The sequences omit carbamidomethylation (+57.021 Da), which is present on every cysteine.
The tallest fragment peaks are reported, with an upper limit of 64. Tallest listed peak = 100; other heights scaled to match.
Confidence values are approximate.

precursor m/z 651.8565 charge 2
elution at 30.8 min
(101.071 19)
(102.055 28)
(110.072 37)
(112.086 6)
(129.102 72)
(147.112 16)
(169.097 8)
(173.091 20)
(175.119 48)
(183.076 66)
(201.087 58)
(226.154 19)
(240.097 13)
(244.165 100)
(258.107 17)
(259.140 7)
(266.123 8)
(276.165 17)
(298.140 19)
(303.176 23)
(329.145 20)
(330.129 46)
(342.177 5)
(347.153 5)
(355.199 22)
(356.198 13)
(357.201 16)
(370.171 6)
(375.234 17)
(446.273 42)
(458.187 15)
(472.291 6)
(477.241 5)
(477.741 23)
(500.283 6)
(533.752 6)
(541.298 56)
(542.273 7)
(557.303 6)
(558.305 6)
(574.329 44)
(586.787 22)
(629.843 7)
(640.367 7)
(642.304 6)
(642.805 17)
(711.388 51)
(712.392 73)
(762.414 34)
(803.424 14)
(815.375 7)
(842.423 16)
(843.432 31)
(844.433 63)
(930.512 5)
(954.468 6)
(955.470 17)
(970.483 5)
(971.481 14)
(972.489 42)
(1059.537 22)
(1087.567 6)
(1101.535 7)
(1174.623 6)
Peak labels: 102.06 = E immonium; 129.10 = y1-H2O; 147.11 = y1; 226.15 = y2-H2O; 244.17 = y2; 298.14 = int. PAE; 355.20 = y3-H2O; 370.17 = b4-NH3; 472.29 = a5; 500.28 = b5; 541.30 = y5; 640.37 = y6; 762.41 = b7; 803.42 = y7; 930.51 = b9; 1059.54 = b10; 1087.57 = y10; 1174.62 = y11
Matches: {"KSGNIYVPAEPK": "99%"}
Modifications: none
Share of listed intensity explained: 31%
Bonds covered: 8 of 11
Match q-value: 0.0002
Protein: Large ribosomal subunit protein uL30 (DPMN_069956, A0A9D3Z553)
Neutral mass: 1301.698 Da
Stretches of unproven order: G3-I5, P8-A9

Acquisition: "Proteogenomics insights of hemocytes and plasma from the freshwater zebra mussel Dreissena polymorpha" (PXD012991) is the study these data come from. In terms of species, the sample is from Dreissena polymorpha. The proteins were cleaved with trypsin. Acquired on Q Exactive.